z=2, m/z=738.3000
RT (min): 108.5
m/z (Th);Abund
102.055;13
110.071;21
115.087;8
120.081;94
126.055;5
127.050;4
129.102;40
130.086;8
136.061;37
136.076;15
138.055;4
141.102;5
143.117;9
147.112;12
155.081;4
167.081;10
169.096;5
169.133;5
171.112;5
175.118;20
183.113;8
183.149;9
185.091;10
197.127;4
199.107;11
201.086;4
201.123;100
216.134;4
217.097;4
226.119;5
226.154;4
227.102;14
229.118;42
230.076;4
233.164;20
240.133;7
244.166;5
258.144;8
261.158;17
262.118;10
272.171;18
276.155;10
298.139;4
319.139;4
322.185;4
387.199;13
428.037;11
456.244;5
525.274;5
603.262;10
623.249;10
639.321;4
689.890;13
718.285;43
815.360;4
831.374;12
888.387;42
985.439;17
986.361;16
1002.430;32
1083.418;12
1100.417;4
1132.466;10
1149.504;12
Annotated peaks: a2 = 201.123, immonium F = 120.081, y6-98 = 718.285, y8-98 = 888.387, b2 = 229.118, y1-18 = 129.102, y9-98 = 1002.430, LF-28 internal = 233.164, LF internal = 261.158, y8 = 986.361, immonium E = 102.055, y7-98 = 831.374, y1 = 147.112, y10-98 = 1149.504, y2 = 276.155, FN internal = 262.118, y5-98 = 603.262, GL-28 internal = 143.117, y1-17 = 130.086, y2-18 = 258.144, GL internal = 171.112, y9 = 1100.417, FNG internal = 319.139
ID: DLFNGLDS[Phospho]EEEK
Match confidence: 99%
Mods: phosphorylation on S8
Molecular formula: C59H91N14O28P
Calculated monoisotopic mass: 1474.5865 Da
Mass error: -0.7 ppm
Matched intensity: 61%
Backbone bonds with an ion: 5 of 11
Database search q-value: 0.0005
Order not fixed by the main ion series: D1-L2, G5-E10

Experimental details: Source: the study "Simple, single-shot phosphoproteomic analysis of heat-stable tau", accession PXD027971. Species listed for the study: Macaca mulatta and Rattus norvegicus. Recorded for this sample: material: dorsolateral prefrontal cortex; time: 25.3 years of age; age group: aged; extract: heat-stable fraction, TiO2 phosphopeptide enrichment. The peptides come from proteins digested with trypsin. Mass spectrometer used: Q Exactive.